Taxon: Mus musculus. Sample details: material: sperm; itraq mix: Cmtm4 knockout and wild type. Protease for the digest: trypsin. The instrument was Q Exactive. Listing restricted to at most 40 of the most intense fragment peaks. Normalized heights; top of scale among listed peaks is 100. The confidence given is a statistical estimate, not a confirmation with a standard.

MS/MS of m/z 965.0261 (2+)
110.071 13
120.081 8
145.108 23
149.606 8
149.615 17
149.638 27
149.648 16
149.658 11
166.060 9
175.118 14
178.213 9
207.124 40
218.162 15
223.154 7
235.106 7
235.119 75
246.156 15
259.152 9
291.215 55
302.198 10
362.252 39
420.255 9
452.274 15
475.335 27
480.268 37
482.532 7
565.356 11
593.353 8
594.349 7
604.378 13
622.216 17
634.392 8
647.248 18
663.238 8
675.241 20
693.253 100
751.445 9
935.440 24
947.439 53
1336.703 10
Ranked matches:
1. [iTRAQ4plex]-TPHLAGTQNNFELAK[iTRAQ4plex], probability 0.99
Modified residues: an iTRAQ 4-plex tag on the N-terminus and an iTRAQ 4-plex tag on K15
Formula: C80[13C]6H137N23[15N]2O25
Mass error: +0.9 ppm
Explained intensity: 36%
Protein's organism: Mus musculus
Peak identities: imm H (110.07) | imm F (120.08) | tag ion (145.11) | a1 (218.16) | b1 (246.16) | y1 (291.22) | y2 (362.25) | a3 (452.27) | y3 (475.34) | b3 (480.27) | a4 (565.36) | b4 (593.35) | y4 (604.38) | y5 (751.45) | y11 (1336.70)